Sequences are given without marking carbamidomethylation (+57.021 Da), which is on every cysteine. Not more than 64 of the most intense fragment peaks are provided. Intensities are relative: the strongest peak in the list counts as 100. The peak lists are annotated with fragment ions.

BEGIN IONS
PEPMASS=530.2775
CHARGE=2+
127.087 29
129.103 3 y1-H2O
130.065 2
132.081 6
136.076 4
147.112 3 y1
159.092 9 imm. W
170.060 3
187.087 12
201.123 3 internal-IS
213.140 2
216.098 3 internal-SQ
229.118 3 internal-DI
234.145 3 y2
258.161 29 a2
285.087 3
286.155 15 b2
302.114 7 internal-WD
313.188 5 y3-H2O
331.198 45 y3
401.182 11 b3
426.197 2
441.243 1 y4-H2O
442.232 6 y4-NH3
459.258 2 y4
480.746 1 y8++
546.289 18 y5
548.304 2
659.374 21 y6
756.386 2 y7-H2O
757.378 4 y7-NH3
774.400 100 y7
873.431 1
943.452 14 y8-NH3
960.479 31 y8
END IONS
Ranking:
* VWDISQPSK: 0.99
Elemental formula: C48H74N12O15
Calculated monoisotopic mass: 1058.5397 Da
Intensity explained: 84%
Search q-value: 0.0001
Precursor neutral mass: 1058.540 Da
Residues the ladder does not order: none

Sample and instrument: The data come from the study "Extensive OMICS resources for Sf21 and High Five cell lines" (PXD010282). Species in the dataset: Spodoptera frugiperda and Trichoplusia ni. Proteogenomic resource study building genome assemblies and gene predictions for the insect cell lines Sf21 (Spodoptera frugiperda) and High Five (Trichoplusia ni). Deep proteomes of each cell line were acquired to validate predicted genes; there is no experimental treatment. Experimental condition: strain: High Five; material: cells; extract: tryptic peptides, high pH reversed-phase prefractionated; method: MaxQuant Andromeda peak list, HCD FTMS. Digested with trypsin. Where isotope peaks gave a fragment's charge, it was converted to its singly charged m/z.